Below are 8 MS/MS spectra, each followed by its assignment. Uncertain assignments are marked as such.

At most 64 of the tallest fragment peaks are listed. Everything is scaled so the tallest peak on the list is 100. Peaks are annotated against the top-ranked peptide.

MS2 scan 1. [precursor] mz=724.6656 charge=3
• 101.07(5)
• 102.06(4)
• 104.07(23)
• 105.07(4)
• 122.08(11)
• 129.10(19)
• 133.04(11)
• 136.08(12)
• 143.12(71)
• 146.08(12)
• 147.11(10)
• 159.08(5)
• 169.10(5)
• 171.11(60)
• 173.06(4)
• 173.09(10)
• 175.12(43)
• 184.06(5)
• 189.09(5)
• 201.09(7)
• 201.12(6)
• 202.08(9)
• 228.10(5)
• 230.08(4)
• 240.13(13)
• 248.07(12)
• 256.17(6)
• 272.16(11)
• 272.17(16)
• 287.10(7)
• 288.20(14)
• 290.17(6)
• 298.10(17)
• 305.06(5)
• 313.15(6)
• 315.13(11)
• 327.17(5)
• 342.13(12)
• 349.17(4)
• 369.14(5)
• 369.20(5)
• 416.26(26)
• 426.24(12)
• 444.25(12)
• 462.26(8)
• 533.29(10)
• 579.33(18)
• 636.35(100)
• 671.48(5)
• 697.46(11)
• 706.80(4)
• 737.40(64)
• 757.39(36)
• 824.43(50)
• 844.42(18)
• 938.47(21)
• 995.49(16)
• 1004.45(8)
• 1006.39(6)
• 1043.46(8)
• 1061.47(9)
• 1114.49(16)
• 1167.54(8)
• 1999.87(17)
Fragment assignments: immonium Q 101.07 | immonium E 102.06 | immonium C(cam) 133.04 | immonium Y 136.08 | a2 143.12 | TG internal 159.08 | b2 171.11 | GN(+0.98) internal 173.06 | AT internal 173.09 | y1 175.12 | ST internal 189.09 | AE internal 201.09 | NS internal 202.08 | GN(+0.98)G internal 230.08 | SC(+57.02) internal 248.07 | b3 272.16 | N(+0.98)GN internal 287.10 | y2 288.20 | y6²⁺ 369.20 | y3 416.26 | y4 579.33 | y5 636.35 | y6 737.40 | b7 757.39 | y7 824.43 | b8 844.42 | y8 938.47 | y9 995.49 | b9 1004.45 | b10-H2O 1043.46 | b10 1061.47 | y11 1167.54
Possible sequences: {"VATERAESC(+57.02)GN(+0.98)GNSTGYQIR as its M+1 isotope": "90%"}
Calculated mass: 2169.9709 Da; Stretches of unproven order: V1-A2, E4-E7

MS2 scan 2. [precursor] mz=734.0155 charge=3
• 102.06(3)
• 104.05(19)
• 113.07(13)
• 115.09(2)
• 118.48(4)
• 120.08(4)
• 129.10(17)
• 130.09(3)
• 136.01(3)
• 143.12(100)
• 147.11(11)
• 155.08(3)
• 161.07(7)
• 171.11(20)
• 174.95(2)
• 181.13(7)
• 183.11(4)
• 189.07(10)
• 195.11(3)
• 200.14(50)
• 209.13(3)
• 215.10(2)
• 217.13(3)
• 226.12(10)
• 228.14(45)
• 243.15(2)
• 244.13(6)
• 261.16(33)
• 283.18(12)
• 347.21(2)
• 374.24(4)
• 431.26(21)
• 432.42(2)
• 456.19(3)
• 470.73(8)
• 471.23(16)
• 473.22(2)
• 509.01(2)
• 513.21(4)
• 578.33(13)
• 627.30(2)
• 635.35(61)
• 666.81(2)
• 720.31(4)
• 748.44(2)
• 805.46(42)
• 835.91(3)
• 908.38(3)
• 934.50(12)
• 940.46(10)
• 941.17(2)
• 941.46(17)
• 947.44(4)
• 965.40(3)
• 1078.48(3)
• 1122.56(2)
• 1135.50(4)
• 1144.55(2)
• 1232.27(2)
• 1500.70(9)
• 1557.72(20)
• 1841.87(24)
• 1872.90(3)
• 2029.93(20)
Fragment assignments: no ion series assigned
Possible sequences: unknown

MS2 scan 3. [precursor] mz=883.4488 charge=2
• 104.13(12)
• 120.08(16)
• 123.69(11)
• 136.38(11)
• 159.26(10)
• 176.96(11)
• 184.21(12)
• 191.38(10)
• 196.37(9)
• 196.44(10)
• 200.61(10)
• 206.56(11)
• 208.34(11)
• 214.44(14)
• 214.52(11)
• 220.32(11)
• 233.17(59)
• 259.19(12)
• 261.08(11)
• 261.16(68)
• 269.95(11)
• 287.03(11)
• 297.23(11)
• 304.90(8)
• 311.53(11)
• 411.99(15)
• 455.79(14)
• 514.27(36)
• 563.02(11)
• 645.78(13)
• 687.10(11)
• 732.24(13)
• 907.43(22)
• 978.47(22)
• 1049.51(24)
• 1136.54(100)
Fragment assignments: immonium F 120.08 | a2 233.17 | b2 261.16 | b5-NH3 514.27 | y7 907.43 | y8 978.47 | y9 1049.51 | y10 1136.54
Possible sequences: {"IFVGNVSAAC(+57.02)TSQE(+14.02)LR": "30%", "IFVGNVSAAC(+57.02)TSQELR(+14.02)": "5%", "anything else": "65%"}
Localization is not certain.

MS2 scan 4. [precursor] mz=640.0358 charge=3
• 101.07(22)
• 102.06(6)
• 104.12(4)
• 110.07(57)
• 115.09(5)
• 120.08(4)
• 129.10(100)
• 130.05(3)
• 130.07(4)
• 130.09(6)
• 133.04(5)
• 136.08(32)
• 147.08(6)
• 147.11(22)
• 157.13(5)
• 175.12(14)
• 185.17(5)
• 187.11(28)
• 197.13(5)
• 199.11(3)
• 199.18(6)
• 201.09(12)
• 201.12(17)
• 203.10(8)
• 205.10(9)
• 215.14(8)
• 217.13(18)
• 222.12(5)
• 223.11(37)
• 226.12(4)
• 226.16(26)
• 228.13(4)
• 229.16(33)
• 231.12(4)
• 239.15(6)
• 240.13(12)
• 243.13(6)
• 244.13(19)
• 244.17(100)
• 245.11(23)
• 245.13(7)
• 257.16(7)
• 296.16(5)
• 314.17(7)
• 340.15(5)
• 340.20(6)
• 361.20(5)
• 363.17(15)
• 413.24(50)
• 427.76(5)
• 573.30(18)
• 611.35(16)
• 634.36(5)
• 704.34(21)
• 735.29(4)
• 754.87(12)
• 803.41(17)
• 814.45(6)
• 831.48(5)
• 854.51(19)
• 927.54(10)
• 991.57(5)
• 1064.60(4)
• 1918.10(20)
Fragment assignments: immonium Q 101.07 | immonium H 110.07 | y1-H2O 129.10 | y1-NH3 130.09 | y1 147.11 | y2-H2O 226.16 | b2-H2O 239.15 | b2-NH3 240.13 | y2 244.17 | b2 257.16 | PGK(+57.02) internal 340.20 | y8²⁺ 427.76 | PGK(+57.02)ATV internal 611.35 | precursor-NH3³⁺ 634.36 | b7 814.45 | y15²⁺ 831.48 | y8 854.51 | b8 927.54 | y9 991.57 | b9 1064.60 | precursor 1918.10
Possible sequences: {"KQMVIDVLHPGK(+57.02)ATVPK": "35%", "anything else": "65%"}

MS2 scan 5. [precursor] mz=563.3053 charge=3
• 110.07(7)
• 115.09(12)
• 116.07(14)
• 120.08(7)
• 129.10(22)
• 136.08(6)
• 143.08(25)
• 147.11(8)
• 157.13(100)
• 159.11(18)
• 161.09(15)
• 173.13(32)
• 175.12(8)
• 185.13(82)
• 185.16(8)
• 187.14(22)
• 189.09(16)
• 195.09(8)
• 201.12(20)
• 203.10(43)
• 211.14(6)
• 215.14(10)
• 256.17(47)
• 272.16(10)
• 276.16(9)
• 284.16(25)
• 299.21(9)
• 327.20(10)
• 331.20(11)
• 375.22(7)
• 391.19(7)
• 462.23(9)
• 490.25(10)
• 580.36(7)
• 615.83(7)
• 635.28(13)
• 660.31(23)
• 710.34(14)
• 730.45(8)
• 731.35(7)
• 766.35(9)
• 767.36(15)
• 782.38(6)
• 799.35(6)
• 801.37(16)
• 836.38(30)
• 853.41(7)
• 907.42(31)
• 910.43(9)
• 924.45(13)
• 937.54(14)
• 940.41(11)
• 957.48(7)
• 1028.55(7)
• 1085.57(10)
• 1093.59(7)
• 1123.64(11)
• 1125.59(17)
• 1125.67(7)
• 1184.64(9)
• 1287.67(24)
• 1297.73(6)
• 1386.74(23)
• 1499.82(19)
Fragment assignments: immonium H 110.07 | immonium F 120.08 | a2 161.09 | b2 189.09 | b3-H2O 284.16 | y11²⁺ 615.83 | y7 730.45 | y10 1093.59 | y12 1287.67 | y13 1386.74 | y14 1499.82
Possible sequences: {"STLVGHDTFTKVKPSA": "90%"}
Calculated mass: 1686.8941 Da; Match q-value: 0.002; Stretches of unproven order: S1-T2, D7-F9, T10-A16

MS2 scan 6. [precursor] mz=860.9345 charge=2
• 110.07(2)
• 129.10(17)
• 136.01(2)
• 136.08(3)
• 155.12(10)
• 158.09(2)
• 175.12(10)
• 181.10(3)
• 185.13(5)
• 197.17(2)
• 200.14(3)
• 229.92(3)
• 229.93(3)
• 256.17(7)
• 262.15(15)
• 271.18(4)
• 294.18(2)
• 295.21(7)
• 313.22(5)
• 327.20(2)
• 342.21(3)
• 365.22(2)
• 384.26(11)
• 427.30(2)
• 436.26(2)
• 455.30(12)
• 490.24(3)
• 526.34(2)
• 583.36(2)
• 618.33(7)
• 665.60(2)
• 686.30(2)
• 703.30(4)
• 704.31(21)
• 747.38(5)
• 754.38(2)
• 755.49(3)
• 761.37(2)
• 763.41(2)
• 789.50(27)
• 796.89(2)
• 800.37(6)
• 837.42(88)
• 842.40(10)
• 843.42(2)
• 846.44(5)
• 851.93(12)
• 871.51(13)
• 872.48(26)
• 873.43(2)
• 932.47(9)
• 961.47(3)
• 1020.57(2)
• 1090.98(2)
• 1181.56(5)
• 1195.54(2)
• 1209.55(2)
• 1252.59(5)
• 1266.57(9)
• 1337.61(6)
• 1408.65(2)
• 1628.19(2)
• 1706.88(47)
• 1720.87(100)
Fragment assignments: no ion series assigned
Possible sequences: unassigned

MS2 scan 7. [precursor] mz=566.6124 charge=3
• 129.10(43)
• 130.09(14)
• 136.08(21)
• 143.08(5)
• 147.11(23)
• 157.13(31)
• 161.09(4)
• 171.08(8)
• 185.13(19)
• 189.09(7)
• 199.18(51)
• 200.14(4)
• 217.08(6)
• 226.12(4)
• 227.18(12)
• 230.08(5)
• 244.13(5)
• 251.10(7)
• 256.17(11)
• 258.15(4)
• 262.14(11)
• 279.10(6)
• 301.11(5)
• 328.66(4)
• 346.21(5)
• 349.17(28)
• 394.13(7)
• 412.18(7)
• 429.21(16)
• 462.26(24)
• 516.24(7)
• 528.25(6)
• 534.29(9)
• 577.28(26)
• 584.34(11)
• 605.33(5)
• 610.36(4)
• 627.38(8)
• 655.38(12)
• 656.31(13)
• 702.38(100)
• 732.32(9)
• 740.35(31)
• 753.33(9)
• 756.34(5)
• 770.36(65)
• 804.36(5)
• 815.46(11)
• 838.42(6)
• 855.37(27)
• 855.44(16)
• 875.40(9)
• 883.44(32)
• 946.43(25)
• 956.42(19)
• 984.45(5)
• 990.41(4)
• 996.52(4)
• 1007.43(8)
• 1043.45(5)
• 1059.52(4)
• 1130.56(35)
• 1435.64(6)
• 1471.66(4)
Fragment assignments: y1-H2O 129.10 | y1-NH3 130.09 | immonium Y 136.08 | y1 147.11 | a2 199.18 | b2 227.18 | y2-H2O 244.13 | y2 262.14 | NN(+0.98)A internal 301.11 | y3 349.17 | DYD internal 394.13 | KNN(+0.98)A internal 429.21 | y4 462.26 | y5 577.28 | b5 584.34 | a6 627.38 | b6 655.38 | y6 740.35 | y7 855.37 | y8 956.42 | y9 1043.45 | y13 1471.66
Possible sequences: {"LIKNN(+0.98)ASTDYDLSDK": "50%", "LIKN(+0.98)NASTDYDLSDK": "45%"}
Localization is not certain.

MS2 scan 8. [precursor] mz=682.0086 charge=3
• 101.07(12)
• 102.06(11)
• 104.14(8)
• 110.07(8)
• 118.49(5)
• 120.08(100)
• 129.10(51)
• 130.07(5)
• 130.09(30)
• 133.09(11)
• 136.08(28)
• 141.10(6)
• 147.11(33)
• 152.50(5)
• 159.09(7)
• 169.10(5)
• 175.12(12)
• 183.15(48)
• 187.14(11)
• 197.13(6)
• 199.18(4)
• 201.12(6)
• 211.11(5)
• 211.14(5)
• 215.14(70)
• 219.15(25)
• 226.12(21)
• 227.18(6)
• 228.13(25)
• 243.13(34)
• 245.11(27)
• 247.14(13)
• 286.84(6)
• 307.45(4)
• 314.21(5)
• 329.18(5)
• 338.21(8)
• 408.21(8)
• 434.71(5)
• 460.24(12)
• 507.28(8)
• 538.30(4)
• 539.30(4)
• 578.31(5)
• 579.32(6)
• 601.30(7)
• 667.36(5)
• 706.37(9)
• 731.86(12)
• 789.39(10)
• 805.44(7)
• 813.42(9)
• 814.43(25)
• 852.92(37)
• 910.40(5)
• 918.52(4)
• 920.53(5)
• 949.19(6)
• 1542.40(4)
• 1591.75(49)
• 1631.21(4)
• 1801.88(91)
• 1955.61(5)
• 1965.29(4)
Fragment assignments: immonium Q 101.07 | immonium E 102.06 | immonium F 120.08 | immonium Y 136.08 | y1 175.12 | PI-CO internal 183.15 | IS internal 201.12 | PI internal 211.14 | a2 215.14 | VF-CO internal 219.15 | b2 243.13 | VF internal 247.14 | y4 538.30 | y15³⁺ 601.30 | y6 813.42 | y14²⁺ 852.92 | y13 1591.75 | y15 1801.88
Possible sequences: {"LEPIETNQNAVFQYISR + a sodium ion in place of a proton (+21.982 Da) (site open)": "30%", "anything else": "70%"}

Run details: The origin of the sample is Mus musculus. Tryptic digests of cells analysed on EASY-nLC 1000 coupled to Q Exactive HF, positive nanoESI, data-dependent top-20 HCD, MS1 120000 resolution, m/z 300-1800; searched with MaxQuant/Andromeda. Protein digestion was performed with trypsin. Spectra from Q Exactive HF. Multiply charged fragments may be listed at their singly charged m/z, since the data were charge-deconvoluted.